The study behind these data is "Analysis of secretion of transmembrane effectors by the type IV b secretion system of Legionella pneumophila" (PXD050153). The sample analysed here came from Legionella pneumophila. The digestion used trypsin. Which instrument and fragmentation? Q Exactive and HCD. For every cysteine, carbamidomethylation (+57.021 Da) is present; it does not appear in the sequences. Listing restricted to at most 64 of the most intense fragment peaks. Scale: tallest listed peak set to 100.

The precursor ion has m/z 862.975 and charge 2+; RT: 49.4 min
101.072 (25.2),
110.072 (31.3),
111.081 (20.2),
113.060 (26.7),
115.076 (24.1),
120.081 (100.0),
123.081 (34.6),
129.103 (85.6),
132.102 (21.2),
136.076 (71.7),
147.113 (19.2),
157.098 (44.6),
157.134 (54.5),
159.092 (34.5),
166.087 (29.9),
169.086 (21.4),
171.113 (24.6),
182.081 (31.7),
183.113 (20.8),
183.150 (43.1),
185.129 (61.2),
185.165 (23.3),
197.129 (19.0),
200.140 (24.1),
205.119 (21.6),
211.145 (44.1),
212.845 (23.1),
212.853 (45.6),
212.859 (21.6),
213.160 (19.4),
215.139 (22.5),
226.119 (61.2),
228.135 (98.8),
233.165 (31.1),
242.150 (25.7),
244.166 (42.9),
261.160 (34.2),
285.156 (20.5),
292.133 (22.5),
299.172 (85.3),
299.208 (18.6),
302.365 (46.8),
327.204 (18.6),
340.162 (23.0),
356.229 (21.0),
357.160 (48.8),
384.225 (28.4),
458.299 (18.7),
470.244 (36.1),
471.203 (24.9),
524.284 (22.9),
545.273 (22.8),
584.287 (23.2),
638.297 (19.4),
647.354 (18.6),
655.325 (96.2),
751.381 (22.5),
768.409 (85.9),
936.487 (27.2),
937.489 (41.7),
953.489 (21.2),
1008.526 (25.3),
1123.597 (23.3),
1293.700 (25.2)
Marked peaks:
- 205.119: y2 +VS
- 185.129: b2 +AI
- 299.172: b3 +N
- 524.284: b5 +PQ
- 655.325: b6 +M
- 768.409: b7 +I
- 953.489: b9 +GQ
- 1123.597: b11 +LG
- 1293.700: b13 +LG
- 638.297: b6-17
- 751.381: b7-17
- 157.134: a2
- 228.135: internal GLG
- 285.156: internal GVAG
- 327.204: internal GLGV
- 340.162: internal NPQ
- 357.160: internal PQM
- 470.244: internal PQMI
- 471.203: internal NPQM
- 101.072: imm Q
Candidate sequences:
- AINPQMIGQLGLGVAGVS | firm
Modified residues: none
Elemental formula: C75H129N21O23S
Bond coverage: 9 of 17
Neutral mass: 1723.935 Da
Termini: one end was not made by the enzyme